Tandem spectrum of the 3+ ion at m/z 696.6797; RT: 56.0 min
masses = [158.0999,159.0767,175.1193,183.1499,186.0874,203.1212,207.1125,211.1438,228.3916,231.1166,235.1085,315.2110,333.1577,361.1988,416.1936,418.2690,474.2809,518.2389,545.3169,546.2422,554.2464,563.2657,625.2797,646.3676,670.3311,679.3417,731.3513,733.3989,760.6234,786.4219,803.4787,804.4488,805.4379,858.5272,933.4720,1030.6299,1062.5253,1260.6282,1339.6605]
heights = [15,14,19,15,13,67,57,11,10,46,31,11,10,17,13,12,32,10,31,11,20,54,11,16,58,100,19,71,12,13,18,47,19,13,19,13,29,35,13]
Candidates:
1. MVANFPAPPTEEASTAIWR	0.99
Modifications: none | Formula: C94H142N24O28S | Theoretical neutral mass: 2087.0146 Da | Mass error: +1.3 ppm | Explained intensity: 76% | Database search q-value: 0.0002 | Specificity: one end was not made by the enzyme | Stretches of unproven order: M1-V2, A3-N4, P6-A7, P9-T10
Matched peaks: AS internal at 159.08 | y1 at 175.12 | AN internal at 186.09 | a2 at 203.12 | b2 at 231.12 | ANF internal at 333.16 | y2 at 361.20 | b4 at 416.19 | y3 at 474.28 | y4 at 545.32 | b5-17 at 546.24 | PPTEE internal at 554.25 | b5 at 563.27 | PPTEEA internal at 625.28 | y5 at 646.37 | y12-18(2+) at 670.33 | y12(2+) at 679.34 | b7 at 731.35 | y6 at 733.40 | y7-18 at 786.42 | y7 at 804.45 | y8 at 933.47 | y9 at 1062.53 | y11 at 1260.63 | y12-18 at 1339.66

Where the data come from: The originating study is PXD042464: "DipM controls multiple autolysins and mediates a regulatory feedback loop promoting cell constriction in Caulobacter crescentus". Organism of origin: Caulobacter vibrioides. Protease for the digest: trypsin. Recorded with HCD fragmentation (instrument: Q Exactive Plus).